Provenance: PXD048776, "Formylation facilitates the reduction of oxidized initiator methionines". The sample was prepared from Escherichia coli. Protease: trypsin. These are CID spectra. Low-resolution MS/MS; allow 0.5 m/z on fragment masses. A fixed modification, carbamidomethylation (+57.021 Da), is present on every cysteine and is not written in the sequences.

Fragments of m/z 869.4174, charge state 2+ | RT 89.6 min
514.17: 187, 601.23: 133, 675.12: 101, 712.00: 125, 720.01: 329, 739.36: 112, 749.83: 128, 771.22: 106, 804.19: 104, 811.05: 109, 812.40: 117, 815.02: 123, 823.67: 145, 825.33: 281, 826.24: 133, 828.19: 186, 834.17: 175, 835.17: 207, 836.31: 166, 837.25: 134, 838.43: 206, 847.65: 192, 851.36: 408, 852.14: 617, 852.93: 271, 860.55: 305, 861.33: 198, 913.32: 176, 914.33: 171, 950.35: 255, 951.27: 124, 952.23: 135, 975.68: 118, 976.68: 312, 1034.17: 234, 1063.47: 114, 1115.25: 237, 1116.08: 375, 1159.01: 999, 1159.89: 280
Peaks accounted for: {"514.17": "y_4", "601.23": "y_5", "835.17": "y_7", "950.35": "y_8", "1063.47": "y_9", "720.01": "y_12²⁺", "675.12": "b_5", "771.22": "b_6-NH3", "860.55": "precursor-H2O²⁺", "951.27": "y_8 M+1"}
Likeliest peptide: WLFNNLDSM[Oxidation]SPELR, 90%
Modifications: oxidation on M9
Elemental formula: C77H116N20O24S
Matched intensity: 21%
Backbone bonds with an ion: 6 of 13
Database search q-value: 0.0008
Protein match: Exodeoxyribonuclease 10 (exoX, P0AEK0)
Organism: Escherichia coli
Neutral mass: 1736.820 Da